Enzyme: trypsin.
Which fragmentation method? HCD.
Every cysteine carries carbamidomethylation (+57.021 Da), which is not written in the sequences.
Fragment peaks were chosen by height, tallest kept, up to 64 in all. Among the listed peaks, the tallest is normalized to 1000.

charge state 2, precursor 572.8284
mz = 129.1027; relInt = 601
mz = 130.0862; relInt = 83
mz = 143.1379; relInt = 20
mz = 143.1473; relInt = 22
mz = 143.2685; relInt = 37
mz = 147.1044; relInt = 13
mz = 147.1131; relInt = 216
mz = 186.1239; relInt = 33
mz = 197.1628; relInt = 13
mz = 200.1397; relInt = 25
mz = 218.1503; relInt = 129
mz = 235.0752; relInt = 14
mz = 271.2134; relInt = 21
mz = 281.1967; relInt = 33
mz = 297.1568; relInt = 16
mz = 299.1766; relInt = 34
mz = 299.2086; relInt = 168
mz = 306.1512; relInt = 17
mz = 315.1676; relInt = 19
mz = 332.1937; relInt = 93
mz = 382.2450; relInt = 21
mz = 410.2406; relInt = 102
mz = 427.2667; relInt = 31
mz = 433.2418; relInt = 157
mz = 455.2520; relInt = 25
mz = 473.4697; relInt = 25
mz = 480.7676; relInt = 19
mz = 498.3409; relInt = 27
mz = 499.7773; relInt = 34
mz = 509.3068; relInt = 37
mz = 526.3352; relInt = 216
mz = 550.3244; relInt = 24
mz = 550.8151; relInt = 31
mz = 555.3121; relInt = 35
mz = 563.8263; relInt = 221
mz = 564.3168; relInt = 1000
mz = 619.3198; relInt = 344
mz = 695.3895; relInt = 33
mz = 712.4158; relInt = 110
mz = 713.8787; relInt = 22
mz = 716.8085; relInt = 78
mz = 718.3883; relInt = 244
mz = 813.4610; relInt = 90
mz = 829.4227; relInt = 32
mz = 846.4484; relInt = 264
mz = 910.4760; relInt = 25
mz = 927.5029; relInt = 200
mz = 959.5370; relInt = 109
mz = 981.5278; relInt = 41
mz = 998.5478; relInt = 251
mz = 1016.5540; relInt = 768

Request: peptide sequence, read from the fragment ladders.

Precursor: m/z 572.8284; charge: 2+; neutral mass: 1143.642 Da.

The y ladder begins at 19.018 (water plus a proton) and is read from the C-terminus:
y1 147.1131: +128.0953 = K
y2 218.1503: +71.0372 = A
y3 332.1937: +114.0434 = N
y4 433.2418: +101.0481 = T
y5 619.3198: +186.0780 = W
y6 718.3883: +99.0685 = V
y7 846.4484: +128.0601 = Q
y8 959.5370: +113.0886 = L/I
y9 1016.5540: +57.0170 = G
What remains between the final y ion and the whole peptide (MH+)? 128.10 = K

b series, reading in from the N-terminus, initial value a proton (1.007):
b2 186.1239: +185.1166 = maybe G + K; order not shown
b3 299.2086: +113.0847 = L/I
b4 427.2667: +128.0581 = Q
b5 526.3352: +99.0685 = V
b6 712.4158: +186.0806 = W
b7 813.4610: +101.0452 = T
b8 927.5029: +114.0419 = N
b9 998.5478: +71.0449 = A
Gap from the last b ion to MH+ - H2O: 128.09 = K

The matched peptide is KGIQVWTNAK, calculated mass 1143.640 Da. Telling L from I takes more than these masses.

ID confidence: 0.99
Explained peaks:
  129.10 y1-H2O
  130.09 y1-NH3
  147.11 y1
  186.12 b2
  200.14 y2-H2O
  218.15 y2
  271.21 a3
  281.20 b3-H2O
  299.21 b3
  315.17 y3-NH3
  332.19 y3
  410.24 b4-NH3
  427.27 b4
  433.24 y4
  455.25 b8-H2O++
  498.34 a5
  499.78 b9++
  509.31 b5-NH3
  526.34 b5
  563.83 prec-H2O++
  564.32 prec-NH3++
  619.32 y5
  695.39 b6-NH3
  712.42 b6
  718.39 y6
  813.46 b7
  829.42 y7-NH3
  846.45 y7
  910.48 b8-NH3
  927.50 b8
  959.54 y8
  998.55 b9
  1016.55 y9